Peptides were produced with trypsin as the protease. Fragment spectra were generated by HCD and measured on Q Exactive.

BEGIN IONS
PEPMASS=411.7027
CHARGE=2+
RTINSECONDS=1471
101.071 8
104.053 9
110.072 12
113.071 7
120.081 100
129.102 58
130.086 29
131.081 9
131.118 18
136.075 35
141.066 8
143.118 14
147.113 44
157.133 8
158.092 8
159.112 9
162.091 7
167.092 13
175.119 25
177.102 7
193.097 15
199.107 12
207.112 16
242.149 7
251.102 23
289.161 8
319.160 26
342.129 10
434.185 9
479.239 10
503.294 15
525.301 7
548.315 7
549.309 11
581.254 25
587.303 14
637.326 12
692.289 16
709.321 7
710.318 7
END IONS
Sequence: LQFDGDK
Reliability: high
Modifications: none
Elemental formula: C36H55N9O13
Precursor error: -1.3 ppm
Bonds covered: 4 of 6
Residues the ladder does not order: L1-Q2, G5-D6
Interpreted peaks: F immonium at 120.08; y_1-18 at 129.10; y_1 at 147.11; y_1-17 at 130.09; y_3 at 319.16; y_5 at 581.25; y_6-17 at 692.29; y_4 at 434.19; Q immonium at 101.07; b_2 at 242.15